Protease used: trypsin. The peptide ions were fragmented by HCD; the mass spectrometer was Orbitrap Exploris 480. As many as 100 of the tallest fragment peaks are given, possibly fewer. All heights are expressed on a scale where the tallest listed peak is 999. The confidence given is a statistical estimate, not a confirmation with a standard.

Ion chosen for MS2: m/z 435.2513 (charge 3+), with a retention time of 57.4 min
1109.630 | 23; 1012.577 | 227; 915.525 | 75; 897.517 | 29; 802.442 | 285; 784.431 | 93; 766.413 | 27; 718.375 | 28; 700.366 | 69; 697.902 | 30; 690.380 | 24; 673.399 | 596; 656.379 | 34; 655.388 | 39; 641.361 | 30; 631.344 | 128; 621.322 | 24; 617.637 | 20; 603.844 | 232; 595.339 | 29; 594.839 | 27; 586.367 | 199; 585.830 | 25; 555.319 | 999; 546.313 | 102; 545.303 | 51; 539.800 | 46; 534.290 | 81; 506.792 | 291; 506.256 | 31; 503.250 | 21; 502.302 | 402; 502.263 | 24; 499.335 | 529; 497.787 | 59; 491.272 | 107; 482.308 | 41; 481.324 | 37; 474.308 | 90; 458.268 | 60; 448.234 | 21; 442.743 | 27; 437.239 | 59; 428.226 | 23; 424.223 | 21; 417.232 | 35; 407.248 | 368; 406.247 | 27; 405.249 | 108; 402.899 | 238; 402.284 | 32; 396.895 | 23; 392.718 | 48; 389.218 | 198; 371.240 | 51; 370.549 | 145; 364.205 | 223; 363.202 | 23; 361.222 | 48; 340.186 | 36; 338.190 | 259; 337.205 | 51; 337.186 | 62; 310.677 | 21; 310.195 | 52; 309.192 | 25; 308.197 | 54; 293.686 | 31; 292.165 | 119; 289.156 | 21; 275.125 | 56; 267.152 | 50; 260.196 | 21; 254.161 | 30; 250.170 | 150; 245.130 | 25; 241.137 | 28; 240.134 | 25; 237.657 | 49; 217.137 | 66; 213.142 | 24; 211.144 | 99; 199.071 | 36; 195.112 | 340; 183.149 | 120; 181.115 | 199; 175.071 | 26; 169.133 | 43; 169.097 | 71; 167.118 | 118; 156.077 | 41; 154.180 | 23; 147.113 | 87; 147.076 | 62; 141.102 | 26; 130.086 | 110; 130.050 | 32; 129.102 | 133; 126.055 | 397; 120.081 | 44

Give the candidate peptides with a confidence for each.
PPPPLESSPRVK
Conf.: very strong
Could also be: n/a

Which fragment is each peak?
129.102 y1-H2O, 130.086 y1-NH3, 147.076 SS-CO internal, 147.113 y1, 167.118 a2, 175.071 SS internal, 183.149 PL-CO internal, 195.112 b2, 211.144 PL internal, 250.170 y4++, 254.161 PR internal, 292.165 b3, 293.686 y5++, 308.197 PPL internal, 337.205 y6++, 340.186 PLE internal, 361.222 a4, 370.549 y10+++, 389.218 b4, 392.718 y7-H2O++, 402.284 y3, 402.899 y11+++, 405.249 PPPL internal, 428.226 SSPR internal, 437.239 PPLE internal, 458.268 y8++, 474.308 a5, 481.324 y4-H2O, 482.308 y4-NH3, 497.787 y9-H2O++, 499.335 y4, 502.302 b5, 506.792 y9++, 534.290 PPPLE internal, 546.313 y10-H2O++, 555.319 y10++, 586.367 y5, 594.839 y11-H2O++, 595.339 y11-H2O++ isotope, 603.844 y11++, 621.322 PPPLES internal, 631.344 b6, 655.388 y6-H2O, 673.399 y6, 690.380 a7, 700.366 b7-H2O, 718.375 b7, 784.431 y7-H2O, 802.442 y7, 897.517 y8-H2O, 915.525 y8, 1012.577 y9, 1109.630 y10